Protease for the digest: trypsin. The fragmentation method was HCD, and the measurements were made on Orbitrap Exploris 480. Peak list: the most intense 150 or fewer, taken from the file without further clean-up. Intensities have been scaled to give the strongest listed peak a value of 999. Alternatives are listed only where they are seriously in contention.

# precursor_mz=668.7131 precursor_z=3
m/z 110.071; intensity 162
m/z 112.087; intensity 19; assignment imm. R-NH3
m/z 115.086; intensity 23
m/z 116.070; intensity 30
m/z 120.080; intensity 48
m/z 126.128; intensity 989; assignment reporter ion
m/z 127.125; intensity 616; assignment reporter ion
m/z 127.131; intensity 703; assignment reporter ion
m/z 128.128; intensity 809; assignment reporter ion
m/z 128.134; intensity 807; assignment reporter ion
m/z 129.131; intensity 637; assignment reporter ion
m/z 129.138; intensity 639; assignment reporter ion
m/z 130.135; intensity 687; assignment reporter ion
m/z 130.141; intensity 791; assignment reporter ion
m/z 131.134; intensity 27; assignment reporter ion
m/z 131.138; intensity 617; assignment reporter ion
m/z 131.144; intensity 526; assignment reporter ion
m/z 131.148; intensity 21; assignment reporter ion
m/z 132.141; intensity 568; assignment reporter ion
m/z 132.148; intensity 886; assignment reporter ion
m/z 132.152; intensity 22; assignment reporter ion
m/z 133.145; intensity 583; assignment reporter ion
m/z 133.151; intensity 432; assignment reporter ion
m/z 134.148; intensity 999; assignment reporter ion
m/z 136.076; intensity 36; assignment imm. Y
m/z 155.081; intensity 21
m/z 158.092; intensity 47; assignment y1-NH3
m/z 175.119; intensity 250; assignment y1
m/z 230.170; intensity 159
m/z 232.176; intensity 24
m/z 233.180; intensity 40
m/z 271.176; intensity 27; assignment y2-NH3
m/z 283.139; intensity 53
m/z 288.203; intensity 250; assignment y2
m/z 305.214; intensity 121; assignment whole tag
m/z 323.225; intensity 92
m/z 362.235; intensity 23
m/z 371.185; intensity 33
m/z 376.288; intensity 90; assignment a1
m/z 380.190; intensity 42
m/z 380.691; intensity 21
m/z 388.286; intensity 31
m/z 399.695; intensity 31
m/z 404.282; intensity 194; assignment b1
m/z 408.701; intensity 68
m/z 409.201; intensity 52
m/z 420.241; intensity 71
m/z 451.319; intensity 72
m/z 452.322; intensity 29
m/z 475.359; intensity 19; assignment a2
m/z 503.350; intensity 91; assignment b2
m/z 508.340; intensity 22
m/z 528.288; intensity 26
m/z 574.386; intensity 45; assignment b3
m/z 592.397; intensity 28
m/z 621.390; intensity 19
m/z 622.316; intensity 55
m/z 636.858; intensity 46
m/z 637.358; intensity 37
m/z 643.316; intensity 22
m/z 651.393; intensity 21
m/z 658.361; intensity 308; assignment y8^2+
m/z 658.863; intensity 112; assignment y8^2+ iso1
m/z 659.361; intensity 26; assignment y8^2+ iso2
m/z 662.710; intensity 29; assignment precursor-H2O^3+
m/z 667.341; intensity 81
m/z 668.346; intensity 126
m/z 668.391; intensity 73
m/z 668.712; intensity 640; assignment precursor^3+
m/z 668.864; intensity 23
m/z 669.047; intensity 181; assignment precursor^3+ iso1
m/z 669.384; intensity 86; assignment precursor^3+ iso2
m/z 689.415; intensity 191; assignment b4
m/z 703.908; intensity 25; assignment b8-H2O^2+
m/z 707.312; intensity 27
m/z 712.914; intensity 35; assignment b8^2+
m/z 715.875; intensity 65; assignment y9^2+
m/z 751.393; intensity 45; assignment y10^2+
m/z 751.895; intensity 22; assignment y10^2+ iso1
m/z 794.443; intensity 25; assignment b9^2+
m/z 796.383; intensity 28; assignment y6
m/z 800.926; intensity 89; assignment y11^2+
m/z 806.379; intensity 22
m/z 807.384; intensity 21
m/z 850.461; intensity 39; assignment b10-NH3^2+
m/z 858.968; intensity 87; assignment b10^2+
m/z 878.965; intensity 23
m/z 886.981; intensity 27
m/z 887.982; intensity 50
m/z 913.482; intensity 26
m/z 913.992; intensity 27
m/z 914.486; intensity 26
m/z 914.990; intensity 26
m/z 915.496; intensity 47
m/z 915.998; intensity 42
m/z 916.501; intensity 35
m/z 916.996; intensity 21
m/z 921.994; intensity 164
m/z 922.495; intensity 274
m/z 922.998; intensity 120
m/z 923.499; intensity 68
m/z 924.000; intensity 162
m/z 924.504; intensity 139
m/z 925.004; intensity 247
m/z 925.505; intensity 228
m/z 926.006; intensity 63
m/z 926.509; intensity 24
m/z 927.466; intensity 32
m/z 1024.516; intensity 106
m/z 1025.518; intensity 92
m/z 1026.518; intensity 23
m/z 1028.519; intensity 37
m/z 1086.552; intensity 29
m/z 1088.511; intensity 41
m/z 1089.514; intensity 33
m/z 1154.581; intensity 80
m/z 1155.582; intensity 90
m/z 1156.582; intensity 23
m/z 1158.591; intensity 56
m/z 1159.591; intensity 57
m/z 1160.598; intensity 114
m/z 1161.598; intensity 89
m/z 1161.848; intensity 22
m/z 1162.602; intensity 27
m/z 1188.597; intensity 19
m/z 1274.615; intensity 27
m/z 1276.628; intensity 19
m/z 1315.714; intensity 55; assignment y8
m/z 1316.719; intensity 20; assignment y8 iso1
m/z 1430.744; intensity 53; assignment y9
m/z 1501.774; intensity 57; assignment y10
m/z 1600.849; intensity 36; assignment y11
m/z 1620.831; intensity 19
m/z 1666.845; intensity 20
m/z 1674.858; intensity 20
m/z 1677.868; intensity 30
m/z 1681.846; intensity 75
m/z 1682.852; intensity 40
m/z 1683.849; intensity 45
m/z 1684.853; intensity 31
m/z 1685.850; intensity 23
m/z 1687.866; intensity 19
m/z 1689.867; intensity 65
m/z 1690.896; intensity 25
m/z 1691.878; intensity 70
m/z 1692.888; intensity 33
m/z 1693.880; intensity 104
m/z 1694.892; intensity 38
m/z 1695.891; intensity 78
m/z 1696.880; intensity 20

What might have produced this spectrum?
(tmtpro)-VVAN(deam)SK(tmtpro)ESYELR
Assignment confidence: 0.99

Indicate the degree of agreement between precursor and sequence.
By calculation the m/z is 668.7134, which means an error of -0.5 ppm.

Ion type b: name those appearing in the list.
b1, b2, b3, b4, b8, b9 and b10.

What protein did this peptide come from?
Large ribosomal subunit protein eL22 (RPL22, P35268), residues 102 to 113.

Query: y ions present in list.
y1, y2, y6, y8, y9, y10 and y11.